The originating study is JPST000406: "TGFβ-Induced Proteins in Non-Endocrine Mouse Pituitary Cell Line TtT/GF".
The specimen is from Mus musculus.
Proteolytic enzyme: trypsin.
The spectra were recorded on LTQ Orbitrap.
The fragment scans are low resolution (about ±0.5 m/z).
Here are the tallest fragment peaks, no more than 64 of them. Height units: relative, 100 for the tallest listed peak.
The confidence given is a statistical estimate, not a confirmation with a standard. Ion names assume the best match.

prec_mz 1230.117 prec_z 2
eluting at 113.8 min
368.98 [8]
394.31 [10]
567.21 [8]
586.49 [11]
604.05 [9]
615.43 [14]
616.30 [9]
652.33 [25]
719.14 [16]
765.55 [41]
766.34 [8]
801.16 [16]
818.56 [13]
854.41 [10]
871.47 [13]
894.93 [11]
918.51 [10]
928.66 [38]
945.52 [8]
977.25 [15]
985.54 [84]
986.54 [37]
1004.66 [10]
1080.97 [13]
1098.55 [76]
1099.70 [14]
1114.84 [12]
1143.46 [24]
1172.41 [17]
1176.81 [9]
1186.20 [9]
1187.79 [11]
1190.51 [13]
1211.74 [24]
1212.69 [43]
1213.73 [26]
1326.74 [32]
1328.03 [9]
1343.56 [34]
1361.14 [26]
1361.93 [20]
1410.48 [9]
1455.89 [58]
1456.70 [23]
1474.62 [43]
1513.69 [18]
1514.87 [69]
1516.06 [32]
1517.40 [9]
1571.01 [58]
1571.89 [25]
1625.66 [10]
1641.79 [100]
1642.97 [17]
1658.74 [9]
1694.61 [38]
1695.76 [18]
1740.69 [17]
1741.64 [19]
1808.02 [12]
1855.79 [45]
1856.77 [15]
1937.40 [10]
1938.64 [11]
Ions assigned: 394.31 = y3 +LQK[+6.0201] | 652.33 = y5 +EE | 765.55 = y6 +L | 985.54 = y8 +GY | 1098.55 = y9 +L | 1211.74 = y10 +I | 1326.74 = y11 +D | 1455.89 = y12 +E | 1571.01 = y13 +D | 1641.79 = y14 +A | 1740.69 = y15 +V | 1855.79 = y16 +D | 719.14 = b7 | 818.56 = b8 +V | 1004.66 = b10 +AD | 1474.62 = b14 | 1694.61 = b16 +GY | 1808.02 = b17 +L | 586.49 = b6-18 | 871.47 = b9-18 | 1343.56 = b13-18 | 1513.69 = b15-18 | 928.66 = y7 or y16^2+ | 986.54 = y8 13C | 1099.70 = y9 13C | 1571.89 = y13 13C | 1642.97 = y14 13C | 1695.76 = b16 13C | 1741.64 = y15 13C | 1856.77 = y16 13C
Candidates, best first: {"VGQTAFDVADEDILGYLEELQK[+6.0201]": "confident, 99%"}
Modified residues: a heavy SILAC label on K22
Theoretical neutral mass: 2458.2211 Da
Explained intensity: 64%
Protein: Protein phosphatase 1 regulatory subunit 12A (Ppp1r12a, Q9DBR7)
Protein positions: 264-285
Species: Mus musculus
Precursor neutral mass: 2458.219 Da
Residues the ladder does not order: V1-F6, G15-Y16, L20-K22